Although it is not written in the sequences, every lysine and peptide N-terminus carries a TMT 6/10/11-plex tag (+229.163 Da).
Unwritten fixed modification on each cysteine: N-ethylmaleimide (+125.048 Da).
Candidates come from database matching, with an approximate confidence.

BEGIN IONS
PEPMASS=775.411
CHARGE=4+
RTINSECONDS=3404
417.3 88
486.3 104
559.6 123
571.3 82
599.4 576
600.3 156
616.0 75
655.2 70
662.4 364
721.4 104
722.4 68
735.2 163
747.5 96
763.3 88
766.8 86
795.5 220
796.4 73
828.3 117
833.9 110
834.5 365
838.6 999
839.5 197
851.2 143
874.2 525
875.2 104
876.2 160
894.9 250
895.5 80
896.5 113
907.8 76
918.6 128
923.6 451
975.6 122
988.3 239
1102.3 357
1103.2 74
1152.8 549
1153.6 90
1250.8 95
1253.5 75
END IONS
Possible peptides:
#1 AQGLPVTCEVAPHHLFLNREDLER	90%
Modifications: only the fixed ones; Elemental formula: C134[13C]4H217N38[15N]O40S; Explained intensity: 74%; Bond coverage: 11 of 23; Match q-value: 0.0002; Protein's organism: Mus musculus
Fragment ions: 417.3 [y3], 721.4 [y11^2], 838.6 [y13^2], 559.6 [y13^3], 874.2 [y14^2], 923.6 [y15^2], 616.0 [y15^3], 988.3 [y16^2], 1102.3 [y17^2], 735.2 [y17^3], 1152.8 [y18^2], 1250.8 [y20^2], 834.5 [y20^3], 486.3 [b3], 599.4 [b4], 795.5 [b6], 896.5 [b7], 1253.5 [b9], 894.9 [b21^3], 975.6 [b23^3], 571.3 [a4], 600.3 [b4 13C], 796.4 [b6 13C]

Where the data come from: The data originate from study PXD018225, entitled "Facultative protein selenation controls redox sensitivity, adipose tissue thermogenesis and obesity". Material from Mus musculus was analysed. The enzyme used for digestion was trypsin. Recorded with CID fragmentation (instrument: LTQ Orbitrap Velos). MS2 resolution: low (0.5 m/z tolerance).